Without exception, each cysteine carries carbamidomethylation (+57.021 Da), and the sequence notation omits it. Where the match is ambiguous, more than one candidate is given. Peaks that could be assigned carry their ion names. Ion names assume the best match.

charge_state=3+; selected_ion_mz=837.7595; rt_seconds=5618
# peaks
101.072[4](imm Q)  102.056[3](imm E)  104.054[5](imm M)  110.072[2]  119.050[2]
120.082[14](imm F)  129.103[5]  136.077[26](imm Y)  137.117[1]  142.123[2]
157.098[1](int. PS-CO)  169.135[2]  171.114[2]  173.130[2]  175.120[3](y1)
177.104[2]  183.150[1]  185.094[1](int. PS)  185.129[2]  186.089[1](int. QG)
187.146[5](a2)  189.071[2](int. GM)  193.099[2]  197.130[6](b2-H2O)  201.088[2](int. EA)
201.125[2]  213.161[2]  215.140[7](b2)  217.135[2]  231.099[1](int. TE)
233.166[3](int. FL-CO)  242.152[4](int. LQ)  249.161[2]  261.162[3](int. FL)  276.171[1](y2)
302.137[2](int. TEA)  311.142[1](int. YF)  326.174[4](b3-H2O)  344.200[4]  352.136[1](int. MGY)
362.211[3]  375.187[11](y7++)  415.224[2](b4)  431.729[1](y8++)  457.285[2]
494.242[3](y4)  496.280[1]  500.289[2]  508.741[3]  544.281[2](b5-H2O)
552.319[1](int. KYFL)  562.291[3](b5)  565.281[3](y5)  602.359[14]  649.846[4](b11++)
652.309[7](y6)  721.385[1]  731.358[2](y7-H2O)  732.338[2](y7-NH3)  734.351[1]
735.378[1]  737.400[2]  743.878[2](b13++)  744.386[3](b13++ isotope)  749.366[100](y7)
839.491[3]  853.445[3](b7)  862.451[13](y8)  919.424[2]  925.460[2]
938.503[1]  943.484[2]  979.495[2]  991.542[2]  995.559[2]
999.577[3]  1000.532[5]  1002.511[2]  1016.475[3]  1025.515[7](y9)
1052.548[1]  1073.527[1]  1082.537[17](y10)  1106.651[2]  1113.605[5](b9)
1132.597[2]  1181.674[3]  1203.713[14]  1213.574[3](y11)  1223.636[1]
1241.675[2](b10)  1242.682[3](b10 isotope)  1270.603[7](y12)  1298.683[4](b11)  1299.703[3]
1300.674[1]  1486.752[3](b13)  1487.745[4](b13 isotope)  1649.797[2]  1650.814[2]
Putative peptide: LTEAFKYFLQGMGYIPSASMTR
Probability correct: 0.99
Other possibilities: nothing close
Formula: C115H175N27O32S2; Bonds covered: 16 of 21; Neutral mass: 2510.257 Da; Residues whose order the peaks leave open: L1-T2, E3-A4, K6-Y7, F8-L9, S19-M20

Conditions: Taxon: Homo sapiens. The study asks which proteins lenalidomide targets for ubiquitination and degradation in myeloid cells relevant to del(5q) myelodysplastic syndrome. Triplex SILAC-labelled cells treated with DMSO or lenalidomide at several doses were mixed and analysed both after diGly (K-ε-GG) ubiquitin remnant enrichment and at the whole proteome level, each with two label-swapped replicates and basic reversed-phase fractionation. Conditions of this sample: extract: whole proteome; method: triplex SILAC (light/medium/heavy), basic reversed-phase fractionation, Q Exactive; silac mix: light DMSO, medium lenalidomide 1 uM, heavy lenalidomide 10 uM; fraction: 17. Proteolytic enzyme: trypsin. Acquired with HCD fragmentation.